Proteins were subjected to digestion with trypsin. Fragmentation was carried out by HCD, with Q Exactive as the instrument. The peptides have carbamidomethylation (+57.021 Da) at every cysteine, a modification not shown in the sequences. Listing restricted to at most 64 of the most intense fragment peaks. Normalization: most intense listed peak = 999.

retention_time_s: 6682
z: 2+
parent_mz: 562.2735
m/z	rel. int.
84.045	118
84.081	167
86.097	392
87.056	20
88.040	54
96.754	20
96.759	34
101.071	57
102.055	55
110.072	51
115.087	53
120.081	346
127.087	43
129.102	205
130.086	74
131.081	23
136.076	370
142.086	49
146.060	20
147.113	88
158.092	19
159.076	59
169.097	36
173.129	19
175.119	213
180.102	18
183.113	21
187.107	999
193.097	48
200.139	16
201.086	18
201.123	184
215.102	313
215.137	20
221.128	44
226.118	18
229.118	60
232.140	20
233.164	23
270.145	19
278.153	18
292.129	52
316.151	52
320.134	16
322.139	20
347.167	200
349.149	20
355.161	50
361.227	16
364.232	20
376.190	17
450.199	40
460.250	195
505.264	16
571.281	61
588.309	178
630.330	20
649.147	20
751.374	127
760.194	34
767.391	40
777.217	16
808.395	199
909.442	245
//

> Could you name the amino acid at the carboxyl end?
That is arginine (R).

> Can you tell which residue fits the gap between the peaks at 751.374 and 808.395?
Between the peaks lies a gap of 57.021, matching glycine (G), for which the residue mass is 57.021.

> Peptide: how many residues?
It has 10 residues.

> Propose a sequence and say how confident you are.
DVTGYQIGDR
Est. probability: 0.99

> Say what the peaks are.
175.119: y1
347.167: y3
460.250: y4
588.309: y5
751.374: y6
376.190: y6 2+
808.395: y7
909.442: y8
215.102: b2
316.151: b3
158.092: y1-NH3
571.281: y5-NH3
355.161: b4-H2O
88.040: a1
187.107: a2
131.081: int(TG-CO)
159.076: int(TG)
173.129: int(VT-CO)
183.113: int(VT-H2O)
201.123: int(VT)
292.129: int(YQ)
322.139: int(TGY)
349.149: int(GYQ)
450.199: int(TGYQ)
84.045: immonium Q-NH3
86.097: immonium L/I
101.071: immonium Q
136.076: immonium Y

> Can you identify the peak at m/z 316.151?
Ion b3 is the peak at m/z 316.151: the first 3 residues (DVT), charge 1+.